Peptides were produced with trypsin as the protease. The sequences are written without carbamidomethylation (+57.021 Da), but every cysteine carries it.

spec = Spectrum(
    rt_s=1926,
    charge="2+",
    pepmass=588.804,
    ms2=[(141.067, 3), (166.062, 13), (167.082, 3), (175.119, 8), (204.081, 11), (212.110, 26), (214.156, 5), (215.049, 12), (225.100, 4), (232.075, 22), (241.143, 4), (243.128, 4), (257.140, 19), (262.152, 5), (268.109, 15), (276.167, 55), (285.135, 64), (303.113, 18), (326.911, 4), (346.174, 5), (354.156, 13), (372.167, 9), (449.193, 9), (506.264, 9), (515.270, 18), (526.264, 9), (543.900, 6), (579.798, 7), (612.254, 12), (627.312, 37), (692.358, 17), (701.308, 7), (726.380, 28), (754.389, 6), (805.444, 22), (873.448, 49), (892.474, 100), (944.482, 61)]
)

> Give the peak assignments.
175.12 [y1 +R], 276.17 [y2 +T], 692.36 [y6], 805.44 [y7 +L], 892.47 [y8 +S], 515.27 [y9++ +H], 285.14 [b2 +FH], 372.17 [b3 +S], 506.26 [y9-H2O++], 354.16 [b3-H2O], 257.14 [a2], 579.80 [precursor-H2O++], 225.10 [HS internal]

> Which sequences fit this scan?
FHSLSLTDTR (prob. 99%)